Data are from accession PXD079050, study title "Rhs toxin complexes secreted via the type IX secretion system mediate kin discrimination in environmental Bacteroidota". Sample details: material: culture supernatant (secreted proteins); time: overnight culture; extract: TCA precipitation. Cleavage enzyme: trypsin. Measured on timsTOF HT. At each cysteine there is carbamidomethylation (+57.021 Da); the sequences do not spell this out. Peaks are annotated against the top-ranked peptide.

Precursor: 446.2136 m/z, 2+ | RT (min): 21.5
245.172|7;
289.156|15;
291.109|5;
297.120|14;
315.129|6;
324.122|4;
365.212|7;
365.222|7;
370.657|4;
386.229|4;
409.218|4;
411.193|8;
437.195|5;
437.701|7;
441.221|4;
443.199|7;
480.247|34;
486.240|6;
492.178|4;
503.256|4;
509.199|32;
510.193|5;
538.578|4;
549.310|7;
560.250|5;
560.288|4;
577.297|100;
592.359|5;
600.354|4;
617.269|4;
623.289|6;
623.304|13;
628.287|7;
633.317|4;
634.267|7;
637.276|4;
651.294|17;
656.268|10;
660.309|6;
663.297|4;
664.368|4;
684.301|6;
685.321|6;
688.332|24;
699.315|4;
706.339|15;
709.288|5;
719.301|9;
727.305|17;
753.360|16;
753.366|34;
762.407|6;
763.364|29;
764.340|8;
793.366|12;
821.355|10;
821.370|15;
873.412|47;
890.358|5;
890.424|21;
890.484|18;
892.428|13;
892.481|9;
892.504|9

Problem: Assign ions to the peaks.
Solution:
289.156	y5++
297.120	b3-H2O
315.129	b3
365.222	y3
437.701	prec-NH3++
480.247	y4
509.199	b5-H2O
510.193	b5-NH3
577.297	y5
656.268	b6-H2O
688.332	y6-H2O
706.339	y6
727.305	b7-H2O
763.364	y7

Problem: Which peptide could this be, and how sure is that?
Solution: QGEPDFAK, almost certain

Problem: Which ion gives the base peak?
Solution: mz=577.297; ion=y5; description=the last 5 residues (PDFAK), charge 1+

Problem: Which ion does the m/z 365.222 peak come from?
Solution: Peak at m/z 365.222, assigned y3: the last 3 residues (FAK), charge 1+.

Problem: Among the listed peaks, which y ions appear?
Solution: y3, y4, y5, y6 and y7.